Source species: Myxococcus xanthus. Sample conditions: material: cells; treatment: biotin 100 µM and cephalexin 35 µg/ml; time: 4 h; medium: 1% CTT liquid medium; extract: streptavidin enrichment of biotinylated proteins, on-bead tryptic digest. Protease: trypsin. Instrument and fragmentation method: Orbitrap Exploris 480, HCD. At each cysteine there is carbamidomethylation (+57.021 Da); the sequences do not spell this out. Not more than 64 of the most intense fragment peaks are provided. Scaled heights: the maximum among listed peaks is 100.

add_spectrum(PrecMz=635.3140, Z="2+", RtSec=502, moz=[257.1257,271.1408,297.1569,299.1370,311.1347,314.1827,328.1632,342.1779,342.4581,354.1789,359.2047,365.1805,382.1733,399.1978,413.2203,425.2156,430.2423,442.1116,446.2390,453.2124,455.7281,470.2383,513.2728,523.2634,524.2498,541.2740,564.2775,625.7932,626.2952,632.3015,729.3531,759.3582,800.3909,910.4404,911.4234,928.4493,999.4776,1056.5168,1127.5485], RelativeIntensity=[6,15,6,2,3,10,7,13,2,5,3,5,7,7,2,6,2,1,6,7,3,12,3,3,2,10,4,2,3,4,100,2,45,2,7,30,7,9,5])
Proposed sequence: AAAGAQAPGEAEAR
Chance of being right: 0.99
Molecular formula: C51H84N18O20 | Precursor error: +2.0 ppm | Share of listed intensity explained: 86% | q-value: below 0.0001 | From protein: O-antigen biosynthesis protein RfbC (rfbC, Q50864) | Protein's organism: Myxococcus xanthus | Precursor neutral mass: 1268.613 Da
Assignments:
257.1257 → internal-GAQ
271.1408 → b4
297.1569 → internal-QAP
314.1827 → a5
328.1632 → internal-AGAQ
342.1779 → b5
354.1789 → internal-QAPG
365.1805 → y7^2
446.2390 → y4
453.2124 → b6-NH3
455.7281 → y9-H2O^2
470.2383 → b6
523.2634 → b7-H2O
524.2498 → b7-NH3
541.2740 → b7
564.2775 → y12^2
632.3015 → y6
729.3531 → y7
800.3909 → y8
910.4404 → y9-H2O
911.4234 → y9-NH3
928.4493 → y9
1056.5168 → y11
1127.5485 → y12